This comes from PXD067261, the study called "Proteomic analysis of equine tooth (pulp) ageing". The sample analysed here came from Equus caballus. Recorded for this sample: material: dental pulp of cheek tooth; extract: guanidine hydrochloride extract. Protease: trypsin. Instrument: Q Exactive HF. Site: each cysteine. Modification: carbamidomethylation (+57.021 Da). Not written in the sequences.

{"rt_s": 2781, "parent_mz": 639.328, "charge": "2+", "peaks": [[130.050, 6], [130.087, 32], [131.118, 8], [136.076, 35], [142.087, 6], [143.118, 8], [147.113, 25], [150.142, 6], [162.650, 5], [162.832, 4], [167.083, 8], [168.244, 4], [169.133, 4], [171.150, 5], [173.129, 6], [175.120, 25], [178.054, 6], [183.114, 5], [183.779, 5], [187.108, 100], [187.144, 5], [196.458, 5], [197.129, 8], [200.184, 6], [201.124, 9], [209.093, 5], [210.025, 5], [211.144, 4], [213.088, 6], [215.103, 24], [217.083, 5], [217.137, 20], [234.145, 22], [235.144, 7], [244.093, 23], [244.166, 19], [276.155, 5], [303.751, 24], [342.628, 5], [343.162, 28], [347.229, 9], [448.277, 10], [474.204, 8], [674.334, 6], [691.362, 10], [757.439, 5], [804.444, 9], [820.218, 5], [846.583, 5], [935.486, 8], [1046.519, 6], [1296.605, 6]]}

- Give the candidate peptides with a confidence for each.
  #1 DVQMLQDTISK - very strong, 99%

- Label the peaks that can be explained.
  a2 at 187.108; y1-NH3 at 130.087; b3 at 343.162; y1 at 147.113; b2 at 215.103; int(QD) at 244.093; y2 at 234.145; y6 at 691.362; y4 at 448.277; int(IS) at 201.124; y3 at 347.229; y7 at 804.444; b4 at 474.204; y8 at 935.486; int(IS-CO) at 173.129; y6-NH3 at 674.334; y9-NH3 at 1046.519; int(IS-H2O) at 183.114; int(DT) at 217.083

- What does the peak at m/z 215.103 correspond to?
  The peak at m/z 215.103 is assigned to b2, which represents the first 2 residues (DV), charge 1+.

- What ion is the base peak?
  The identity of the m/z 187.108 peak is a2: the first 2 residues (DV), charge 1+, minus CO.

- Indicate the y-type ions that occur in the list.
  y1, y2, y3, y4, y6, y7 and y8.

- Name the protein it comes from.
  Hsp90 co-chaperone Cdc37 (CDC37, A0A9L0S7L3), residues 399 to 409.